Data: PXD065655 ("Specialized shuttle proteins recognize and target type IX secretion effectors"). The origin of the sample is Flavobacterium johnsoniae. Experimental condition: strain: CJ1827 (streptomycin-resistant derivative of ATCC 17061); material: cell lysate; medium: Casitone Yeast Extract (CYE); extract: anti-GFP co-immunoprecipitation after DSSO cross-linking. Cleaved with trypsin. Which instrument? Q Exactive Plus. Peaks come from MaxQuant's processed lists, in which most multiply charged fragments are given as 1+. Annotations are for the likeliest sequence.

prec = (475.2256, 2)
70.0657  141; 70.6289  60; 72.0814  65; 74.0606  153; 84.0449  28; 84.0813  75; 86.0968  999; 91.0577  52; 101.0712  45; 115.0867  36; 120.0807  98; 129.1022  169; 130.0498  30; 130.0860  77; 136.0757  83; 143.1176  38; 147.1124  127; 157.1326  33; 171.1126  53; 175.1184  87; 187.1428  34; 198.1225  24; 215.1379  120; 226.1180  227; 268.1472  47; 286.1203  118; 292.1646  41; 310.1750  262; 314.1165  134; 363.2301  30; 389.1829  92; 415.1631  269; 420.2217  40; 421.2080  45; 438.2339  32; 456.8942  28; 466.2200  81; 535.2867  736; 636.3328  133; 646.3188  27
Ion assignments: [(70.0657, "imm P"), (74.0606, "imm T"), (84.0449, "imm Q-NH3"), (84.0813, "imm K-NH3"), (86.0968, "imm L/I"), (101.0712, "imm Q"), (129.1022, "y1-H2O"), (130.0860, "y1-NH3"), (136.0757, "imm Y"), (143.1176, "int. GL-CO"), (147.1124, "y1"), (171.1126, "int. GL"), (187.1428, "int. LT-CO"), (198.1225, "int. PQ-CO"), (215.1379, "int. LT"), (226.1180, "int. PQ"), (268.1472, "y4++"), (286.1203, "a3"), (292.1646, "y2-H2O"), (310.1750, "y2"), (314.1165, "b3"), (389.1829, "int. PQY"), (415.1631, "b4"), (420.2217, "y3-H2O"), (421.2080, "y3-NH3"), (438.2339, "y3"), (466.2200, "p-H2O++"), (535.2867, "y4"), (636.3328, "y5")]
Peptide call: C(+39.99)GLTPQYK 70%